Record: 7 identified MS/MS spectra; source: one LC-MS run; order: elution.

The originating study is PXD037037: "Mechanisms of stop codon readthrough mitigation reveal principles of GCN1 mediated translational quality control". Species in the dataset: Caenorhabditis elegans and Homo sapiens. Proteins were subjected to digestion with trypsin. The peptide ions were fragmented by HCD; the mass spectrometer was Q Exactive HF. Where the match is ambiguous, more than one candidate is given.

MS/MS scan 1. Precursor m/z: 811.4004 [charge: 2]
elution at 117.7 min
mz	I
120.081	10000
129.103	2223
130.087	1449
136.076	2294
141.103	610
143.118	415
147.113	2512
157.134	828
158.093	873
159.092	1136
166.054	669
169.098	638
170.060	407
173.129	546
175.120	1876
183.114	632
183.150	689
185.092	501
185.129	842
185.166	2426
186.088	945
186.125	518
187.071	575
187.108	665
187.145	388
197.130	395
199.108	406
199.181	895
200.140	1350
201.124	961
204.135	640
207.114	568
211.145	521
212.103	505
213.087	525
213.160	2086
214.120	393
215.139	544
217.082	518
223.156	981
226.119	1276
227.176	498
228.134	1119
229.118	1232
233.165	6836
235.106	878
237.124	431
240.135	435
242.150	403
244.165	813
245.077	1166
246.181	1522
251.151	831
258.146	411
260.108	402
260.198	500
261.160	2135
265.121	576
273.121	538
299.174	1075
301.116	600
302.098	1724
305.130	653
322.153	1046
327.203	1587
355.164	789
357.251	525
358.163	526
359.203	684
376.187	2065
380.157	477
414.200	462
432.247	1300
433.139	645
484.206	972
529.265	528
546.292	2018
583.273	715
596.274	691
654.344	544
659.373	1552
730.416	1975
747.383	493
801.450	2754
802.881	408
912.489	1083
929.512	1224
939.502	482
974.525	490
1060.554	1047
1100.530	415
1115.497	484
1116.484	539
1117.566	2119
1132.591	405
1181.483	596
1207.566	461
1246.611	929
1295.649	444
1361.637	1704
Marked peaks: y1 +K = 147.113, y2 +V = 246.181, y4 +GE = 432.247, y5 +N = 546.292, y6 +L = 659.373, y7 +A = 730.416, y8 +A = 801.450, y9 +Q = 929.512, y10 +M = 1060.554, y11 +G = 1117.566, y12 +E = 1246.611, y13 +D = 1361.637, b2 +FL = 261.160, b3 +D = 376.187, y1-H2O = 129.103, y1-NH3 = 130.087, y5-NH3 = 529.265, y9-NH3 = 912.489, y11-NH3 = 1100.530, a2 = 233.165, prec-NH3 2+ = 802.881, internal AL-CO = 157.134, internal AL = 185.129, internal EG = 187.071, internal LN-CO = 200.140, internal LD-CO = 201.124, internal DE-CO = 217.082, internal LN = 228.134, internal LD = 229.118, internal DE = 245.077, internal MQ = 260.108, internal ALN = 299.174, internal NGE = 301.116, internal DEG = 302.098, internal LDE = 358.163, internal LNGE = 414.200, internal DEGM = 433.139, imm. F = 120.081
Rank 1: FLDEGMQAALNGEVK (secure)
Chemical formula: C70H112N18O24S; Share of listed intensity explained: 58%; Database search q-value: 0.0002; From protein: MItoGuArdin homolog (miga-1, Q21096); Neutral mass: 1620.786 Da; Order taken from the database: F1-L2, G12-E13

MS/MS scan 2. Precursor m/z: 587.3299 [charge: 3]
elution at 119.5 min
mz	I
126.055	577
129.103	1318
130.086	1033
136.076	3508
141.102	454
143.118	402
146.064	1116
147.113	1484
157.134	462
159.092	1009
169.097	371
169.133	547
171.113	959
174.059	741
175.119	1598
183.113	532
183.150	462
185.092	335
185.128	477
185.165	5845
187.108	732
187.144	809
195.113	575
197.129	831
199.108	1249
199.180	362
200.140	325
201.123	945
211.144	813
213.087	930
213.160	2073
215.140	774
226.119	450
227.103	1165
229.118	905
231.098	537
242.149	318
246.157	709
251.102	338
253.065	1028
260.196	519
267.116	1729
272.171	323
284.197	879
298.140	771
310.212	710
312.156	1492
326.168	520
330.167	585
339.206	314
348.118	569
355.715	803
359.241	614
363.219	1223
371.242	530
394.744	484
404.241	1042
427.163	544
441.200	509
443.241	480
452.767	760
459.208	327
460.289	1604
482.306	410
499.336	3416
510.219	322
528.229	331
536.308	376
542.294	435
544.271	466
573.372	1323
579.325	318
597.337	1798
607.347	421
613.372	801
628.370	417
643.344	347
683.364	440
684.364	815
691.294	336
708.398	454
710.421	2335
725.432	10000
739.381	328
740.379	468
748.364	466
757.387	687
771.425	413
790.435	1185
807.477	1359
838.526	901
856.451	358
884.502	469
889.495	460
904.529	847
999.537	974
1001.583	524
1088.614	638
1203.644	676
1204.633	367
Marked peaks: y1 +K = 147.113, y6 = 613.372, y7 +P = 710.421, y7 2+ = 355.715, y8 +P = 807.477, y8 2+ = 404.241, y9 +P = 904.529, y9 2+ = 452.767, b2 +TP = 199.108, b5 +PTF = 544.271, b6 +V = 643.344, b7 +N = 757.387, b8 +V = 856.451, y1-H2O = 129.103, y1-NH3 = 130.086, y8-NH3 = 790.435, b7-H2O = 739.381, a2 = 171.113
Rank 1: TPPTFVNVPPPPAGIQK (secure)
Chemical formula: C83H130N20O22; Share of listed intensity explained: 19%; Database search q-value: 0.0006; From protein: Wsv008 (CELE_K03H1.12, Q9XVX7); Neutral mass: 1758.968 Da; Order taken from the database: T1-P2, P3-F5, P12-Q16

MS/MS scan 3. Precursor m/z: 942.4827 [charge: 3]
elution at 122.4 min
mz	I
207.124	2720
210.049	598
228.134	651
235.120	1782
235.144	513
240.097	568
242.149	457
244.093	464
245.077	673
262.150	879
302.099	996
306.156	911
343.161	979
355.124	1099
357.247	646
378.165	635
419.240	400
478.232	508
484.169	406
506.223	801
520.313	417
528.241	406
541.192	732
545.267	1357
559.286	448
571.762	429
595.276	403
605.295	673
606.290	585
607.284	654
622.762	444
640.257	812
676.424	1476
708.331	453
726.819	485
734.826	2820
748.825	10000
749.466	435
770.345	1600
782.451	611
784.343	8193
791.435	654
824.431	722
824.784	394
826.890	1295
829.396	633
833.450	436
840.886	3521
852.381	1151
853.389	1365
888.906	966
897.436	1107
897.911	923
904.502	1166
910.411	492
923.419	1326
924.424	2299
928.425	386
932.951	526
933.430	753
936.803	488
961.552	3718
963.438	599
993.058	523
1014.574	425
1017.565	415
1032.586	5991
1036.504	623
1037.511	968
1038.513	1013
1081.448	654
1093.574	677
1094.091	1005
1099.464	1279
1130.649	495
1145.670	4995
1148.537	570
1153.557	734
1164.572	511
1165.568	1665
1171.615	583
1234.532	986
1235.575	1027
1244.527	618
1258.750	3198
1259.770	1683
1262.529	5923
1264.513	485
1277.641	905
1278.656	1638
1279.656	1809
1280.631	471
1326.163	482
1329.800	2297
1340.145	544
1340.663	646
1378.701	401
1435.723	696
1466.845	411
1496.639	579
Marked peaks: y3 +PLK = 357.247, y4 +Y = 520.313, y5 +R = 676.424, y6 +D = 791.435, y8 +GI = 961.552, y9 +A = 1032.586, y10 +I = 1145.670, y11 +I = 1258.750, y12 +A = 1329.800, y13 +H = 1466.845, y14 2+ +P = 782.451, y19 2+ = 1093.574, y21 2+ +GV = 1171.615, b2 +[Gln->pyro-Glu]-QQ = 240.097, b3 +D = 355.124, b4 +E = 484.169, b5 +G = 541.192, b6 +V = 640.257, b10 = 1099.464, b11 +Y = 1262.529, b13 +PH = 1496.639, b13 2+ = 748.825, b14 2+ +A = 784.343, b15 2+ +I = 840.886, b16 2+ +I = 897.436, b17 2+ +A = 932.951, b21 2+ = 1153.557, b24 2+ +YPL = 1340.145, y9-H2O = 1014.574, b10-H2O = 1081.448, b11-H2O = 1244.527, b11-H2O 2+ = 622.762, b16-NH3 2+ = 888.906, b17-NH3 2+ = 924.424, a11 = 1234.532, prec-NH3 3+ = 936.803, internal PH-CO = 207.124, internal PH = 235.120, internal IAG = 242.149, internal QD = 244.093, internal DE = 245.077, internal DEG = 302.099, internal PHA = 306.156, internal PHAI = 419.240
Rank 1: [Gln->pyro-Glu]-QQDEGVSDRTYPHAIIAGIDRYPLK (secure)
Chemical formula: C125H193N35O40; Share of listed intensity explained: 63%; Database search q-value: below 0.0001; From protein: Large ribosomal subunit protein eL27 (rpl-27, P91914); Neutral mass: 2824.426 Da; Order taken from the database: Q1-Q2, S7-T10, G18-I19, P23-L24
Further peaks fit a co-eluting peptide: VYDAGVIQLAGSYPGESR (2+), giving y2 = 262.150, b3 = 378.165, b5 = 506.223, y5 = 545.267, b6 = 605.295, y6 = 708.331, y8 = 852.381, y9 = 923.419, y10 = 1036.504, y12 = 1277.641

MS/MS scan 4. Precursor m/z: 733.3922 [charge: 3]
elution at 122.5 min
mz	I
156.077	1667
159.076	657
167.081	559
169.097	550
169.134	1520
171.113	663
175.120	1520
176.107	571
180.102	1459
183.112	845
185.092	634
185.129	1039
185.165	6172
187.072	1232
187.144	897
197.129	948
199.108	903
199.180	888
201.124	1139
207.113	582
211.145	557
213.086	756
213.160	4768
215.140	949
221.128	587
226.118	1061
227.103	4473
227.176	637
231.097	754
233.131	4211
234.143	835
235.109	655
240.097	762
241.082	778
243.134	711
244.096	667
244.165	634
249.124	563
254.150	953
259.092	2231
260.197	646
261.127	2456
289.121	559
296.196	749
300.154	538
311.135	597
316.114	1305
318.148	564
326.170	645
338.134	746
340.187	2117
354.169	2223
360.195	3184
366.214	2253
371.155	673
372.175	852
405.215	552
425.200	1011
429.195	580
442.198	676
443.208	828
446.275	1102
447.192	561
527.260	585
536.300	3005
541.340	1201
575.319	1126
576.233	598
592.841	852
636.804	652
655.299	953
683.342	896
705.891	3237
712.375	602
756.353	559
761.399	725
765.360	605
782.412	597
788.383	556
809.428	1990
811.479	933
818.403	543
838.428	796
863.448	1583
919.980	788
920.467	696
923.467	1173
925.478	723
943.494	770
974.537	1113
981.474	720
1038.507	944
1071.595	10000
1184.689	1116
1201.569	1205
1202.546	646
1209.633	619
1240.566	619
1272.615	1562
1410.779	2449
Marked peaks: y2 +SK = 234.143, y5 +PPL = 541.340, y7 +NR = 811.479, y8 +Y = 974.537, y9 +P = 1071.595, y9 2+ = 536.300, y10 +L = 1184.689, y10 2+ = 592.841, y12 +PE = 1410.779, y12 2+ = 705.891, y15 2+ +GEE = 863.448, y16 2+ +I = 919.980, b2 +VL = 213.160, b3 +M[Oxidation] = 360.195, b7 = 788.383, y13-H2O 2+ = 761.399, b3-CH4SO = 296.196, a2 = 185.165, internal IGE = 300.154, internal GEE = 316.114, internal M[Oxidation]IG = 318.148, internal PEL = 340.187, internal IGEE = 429.195, internal M[Oxidation]IGE = 447.192
Rank 1: VLM[Oxidation]IGEEPELPYNRPPLSK (secure)
Chemical formula: C99H160N24O30S; Share of listed intensity explained: 39%; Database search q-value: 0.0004; From protein: Pyr_redox_2 domain-containing protein (wah-1, Q9U229); Neutral mass: 2197.155 Da; Order taken from the database: V1-L2, G5-E7, P8-E9, N13-R14, P15-L17, S18-K19

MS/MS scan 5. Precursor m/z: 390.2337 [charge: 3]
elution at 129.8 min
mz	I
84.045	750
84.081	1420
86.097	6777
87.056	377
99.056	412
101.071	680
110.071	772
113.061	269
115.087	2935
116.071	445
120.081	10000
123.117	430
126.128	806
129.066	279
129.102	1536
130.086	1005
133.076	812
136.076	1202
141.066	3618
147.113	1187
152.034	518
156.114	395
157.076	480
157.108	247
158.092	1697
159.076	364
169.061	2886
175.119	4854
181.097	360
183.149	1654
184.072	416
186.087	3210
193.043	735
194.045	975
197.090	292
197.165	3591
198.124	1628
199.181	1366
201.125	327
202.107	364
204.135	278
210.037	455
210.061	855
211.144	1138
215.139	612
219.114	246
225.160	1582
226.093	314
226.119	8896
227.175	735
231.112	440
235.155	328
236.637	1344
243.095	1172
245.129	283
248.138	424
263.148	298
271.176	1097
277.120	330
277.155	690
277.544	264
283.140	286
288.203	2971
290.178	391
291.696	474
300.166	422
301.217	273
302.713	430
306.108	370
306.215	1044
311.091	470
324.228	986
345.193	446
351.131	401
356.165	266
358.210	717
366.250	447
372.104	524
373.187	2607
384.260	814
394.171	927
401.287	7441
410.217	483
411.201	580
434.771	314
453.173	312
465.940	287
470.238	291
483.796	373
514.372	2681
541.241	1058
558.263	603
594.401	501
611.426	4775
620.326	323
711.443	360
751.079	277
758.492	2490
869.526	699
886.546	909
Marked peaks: y1 +R = 175.119, y2 +I = 288.203, y3 +L = 401.287, y4 +I = 514.372, y5 +P = 611.426, y5 2+ = 306.215, y6 +F = 758.492, y7 +Q = 886.546, b2 +AN = 186.087, b3 +P = 283.140, b4 +Q = 411.201, b5 +F = 558.263, y1-H2O = 157.108, y2-NH3 = 271.176, y3-NH3 = 384.260, y5-NH3 = 594.401, y7-NH3 = 869.526, y8-NH3 2+ = 483.796, b2-NH3 = 169.061, b4-NH3 = 394.171, b5-NH3 = 541.241, a2 = 158.092, internal PI-CO = 183.149, internal PQ-CO = 198.124, internal IL-CO = 199.181, internal PI = 211.144, internal PQ = 226.119, internal IL = 227.175, internal FP = 245.129, internal PIL = 324.228, internal FPI = 358.210, internal PQF = 373.187, internal PQFP = 470.238, imm. Q-NH3 = 84.045, imm. L/I = 86.097, imm. N = 87.056, imm. Q = 101.071, imm. F = 120.081
Rank 1: ANPQFPILIR (secure)
Chemical formula: C55H89N15O13; Share of listed intensity explained: 65%; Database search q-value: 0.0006; From protein: NADH dehydrogenase [ubiquinone] 1 alpha subcomplex subunit 2 (ndua-2, Q9XWG2); Neutral mass: 1167.679 Da; Order taken from the database: A1-N2

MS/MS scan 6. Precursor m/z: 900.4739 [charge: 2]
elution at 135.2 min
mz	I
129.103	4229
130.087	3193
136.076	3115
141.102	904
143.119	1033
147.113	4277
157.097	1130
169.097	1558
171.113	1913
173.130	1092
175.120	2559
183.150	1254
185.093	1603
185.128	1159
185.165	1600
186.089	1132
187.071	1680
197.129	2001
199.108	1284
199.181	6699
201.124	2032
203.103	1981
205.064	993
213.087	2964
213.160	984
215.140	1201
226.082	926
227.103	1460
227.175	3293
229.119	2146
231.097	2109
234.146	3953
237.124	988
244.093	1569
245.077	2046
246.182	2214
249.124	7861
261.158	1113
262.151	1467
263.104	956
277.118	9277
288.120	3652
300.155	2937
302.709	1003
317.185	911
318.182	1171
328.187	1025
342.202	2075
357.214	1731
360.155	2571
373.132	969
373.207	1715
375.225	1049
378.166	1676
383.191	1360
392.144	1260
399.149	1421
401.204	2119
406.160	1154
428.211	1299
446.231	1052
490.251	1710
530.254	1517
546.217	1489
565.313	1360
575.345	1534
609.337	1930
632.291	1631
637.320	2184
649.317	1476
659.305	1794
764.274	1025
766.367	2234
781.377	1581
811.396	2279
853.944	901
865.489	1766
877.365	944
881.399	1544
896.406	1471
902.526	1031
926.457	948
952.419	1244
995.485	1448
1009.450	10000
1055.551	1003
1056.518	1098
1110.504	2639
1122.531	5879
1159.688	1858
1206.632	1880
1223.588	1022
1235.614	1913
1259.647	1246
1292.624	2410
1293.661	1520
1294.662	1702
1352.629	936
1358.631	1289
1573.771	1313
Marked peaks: y1 +K = 147.113, y2 +S = 234.146, y5 +DLI = 575.345, y8 +DLV = 902.526, y11 +DNQ = 1259.647, y14 +ANE = 1573.771, b2 +II = 227.175, y1-H2O = 129.103, y1-NH3 = 130.087, b8-NH3 = 881.399, a2 = 199.181
Rank 1: IIANEDNQDLVDLISK (probable)
Chemical formula: C77H130N20O29; Share of listed intensity explained: 16%; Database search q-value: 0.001; From protein: HTH OST-type domain-containing protein (mip-2, P90898); Neutral mass: 1798.933 Da; Order taken from the database: A3-E5, D6-Q8, D9-V11, D12-I14
Further peaks fit a co-eluting peptide: FETEGLIGADEFDEVK (2+), giving y2 = 246.182, b2 = 277.118, y3 = 375.225, b3 = 378.166, y4 = 490.251, y5 = 637.320, y6 = 766.367, y9 = 1009.450, y10 = 1122.531, y11 = 1235.614

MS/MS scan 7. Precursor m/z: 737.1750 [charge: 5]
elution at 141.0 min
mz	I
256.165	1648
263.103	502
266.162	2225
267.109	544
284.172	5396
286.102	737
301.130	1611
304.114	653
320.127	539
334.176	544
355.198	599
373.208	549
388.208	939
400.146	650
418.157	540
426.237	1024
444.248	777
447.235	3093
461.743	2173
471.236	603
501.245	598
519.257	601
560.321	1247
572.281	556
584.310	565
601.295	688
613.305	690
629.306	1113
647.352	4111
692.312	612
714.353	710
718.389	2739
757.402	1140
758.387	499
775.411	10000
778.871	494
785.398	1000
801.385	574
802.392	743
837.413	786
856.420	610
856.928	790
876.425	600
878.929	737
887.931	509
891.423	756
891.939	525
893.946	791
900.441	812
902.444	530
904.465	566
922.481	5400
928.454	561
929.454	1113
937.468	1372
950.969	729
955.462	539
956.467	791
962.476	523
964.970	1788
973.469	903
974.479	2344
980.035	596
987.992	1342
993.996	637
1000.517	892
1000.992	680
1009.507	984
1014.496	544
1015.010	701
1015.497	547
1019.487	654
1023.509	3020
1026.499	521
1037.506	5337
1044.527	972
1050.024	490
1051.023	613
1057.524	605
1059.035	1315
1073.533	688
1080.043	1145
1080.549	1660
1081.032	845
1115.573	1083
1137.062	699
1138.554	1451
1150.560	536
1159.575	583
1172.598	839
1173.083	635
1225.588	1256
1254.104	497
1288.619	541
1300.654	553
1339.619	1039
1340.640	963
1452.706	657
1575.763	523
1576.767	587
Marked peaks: y2 +HK = 284.172, y3 +Y = 447.235, y4 +L = 560.321, y5 +S = 647.352, y6 +A = 718.389, y7 +G = 775.411, y7 2+ = 388.208, y8 +F = 922.481, y8 2+ = 461.743, y9 +D = 1037.506, y9 2+ = 519.257, y10 +T = 1138.554, y11 +S = 1225.588, y11 2+ = 613.305, y12 +N = 1339.619, y13 +I = 1452.706, y20 2+ = 1150.560, b3 +LAA = 256.165, b5 +TS = 444.248, b21 2+ = 1115.573, y2-H2O = 266.162, y7-H2O = 757.402, y7-NH3 = 758.387, y8-H2O = 904.465, y9-H2O = 1019.487, y18-H2O 2+ = 1009.507, b5-H2O = 426.237, b20-NH3 2+ = 1057.524, internal DF = 263.103, internal STD-H2O = 286.102, internal YH = 301.130, internal STD = 304.114, internal DFG = 320.127, internal SFV = 334.176, internal ATSL = 373.208, internal NSTD = 418.157, internal HSFV = 471.236, internal SLYH = 501.245
Rank 1: LAATSLAFGHSTPQYTLHSFVINSTDFGASLYHK (probable)
Chemical formula: C169H249N43O50; Share of listed intensity explained: 56%; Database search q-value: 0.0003; From protein: Probable voltage-dependent anion-selective channel (vdac-1, Q21752); Neutral mass: 3680.839 Da; Order taken from the database: L1-A3, T4-S5, L6-Q14, Y15-V21, H33-K34